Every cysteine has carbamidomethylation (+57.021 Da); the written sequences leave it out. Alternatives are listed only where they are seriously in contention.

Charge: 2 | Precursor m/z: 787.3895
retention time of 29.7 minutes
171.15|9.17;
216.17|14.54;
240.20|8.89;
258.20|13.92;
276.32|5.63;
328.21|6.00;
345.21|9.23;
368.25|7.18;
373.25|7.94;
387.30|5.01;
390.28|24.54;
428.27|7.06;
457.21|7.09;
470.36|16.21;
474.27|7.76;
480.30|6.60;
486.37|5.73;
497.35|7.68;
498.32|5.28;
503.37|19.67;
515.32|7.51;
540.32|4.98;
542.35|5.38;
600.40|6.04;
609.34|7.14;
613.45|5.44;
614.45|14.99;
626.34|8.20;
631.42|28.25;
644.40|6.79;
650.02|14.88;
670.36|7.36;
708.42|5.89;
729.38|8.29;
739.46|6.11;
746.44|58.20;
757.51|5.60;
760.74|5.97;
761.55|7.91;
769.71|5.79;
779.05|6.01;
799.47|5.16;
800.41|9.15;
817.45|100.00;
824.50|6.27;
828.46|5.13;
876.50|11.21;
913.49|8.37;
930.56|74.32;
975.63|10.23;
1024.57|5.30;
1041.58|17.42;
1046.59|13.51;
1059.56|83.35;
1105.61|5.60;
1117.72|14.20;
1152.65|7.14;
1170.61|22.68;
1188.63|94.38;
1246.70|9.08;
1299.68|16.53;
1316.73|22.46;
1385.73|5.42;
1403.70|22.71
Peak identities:
ion	m/z
y7	817.45
y10	1188.63
y9	1059.56
y8	930.56
y6	746.44
y5	631.42
y3	390.28
y12	1403.70
y10-H2O	1170.61
y11	1316.73
y4	503.37
y9-H2O	1041.58
y11-NH3	1299.68
y5-NH3	614.45
y11-H2O^2	650.02
b3	258.20
b2	171.15
y7-NH3	800.41
b3-H2O	240.20
y8-NH3	913.49
y6-NH3	729.38
b6-H2O	626.34
y3-NH3	373.25
b5-H2O	497.35
b5	515.32
b4-H2O	368.25
b6	644.40
b7-H2O	739.46
y4-NH3	486.37
y2	276.32
b7	757.51
y5-H2O	613.45
y12-H2O	1385.73
y7-H2O	799.47
b8	828.46
Proposed peptides: {"GLSQEELADQLNEK": "99%"}
Precursor error: +0.8 ppm
Bond coverage: 11 of 13
Precursor neutral mass: 1572.764 Da

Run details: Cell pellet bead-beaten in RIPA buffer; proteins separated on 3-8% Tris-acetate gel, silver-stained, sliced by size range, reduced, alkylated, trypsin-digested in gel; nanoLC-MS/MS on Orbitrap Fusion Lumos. Recorded for this sample: run type: fraction series; organism: Candidatus Nanohaloarchaeum antarcticus with Halorubrum lacusprofundi (enrichment co-culture); material: cells (whole cell protein extract); extract: SDS-PAGE gel slice, in-gel trypsin digest; fraction: gel slice below 52 kDa. The proteins were cleaved with trypsin. Acquisition instrument: Orbitrap Fusion Lumos. Low-resolution MS/MS; allow 0.5 m/z on fragment masses.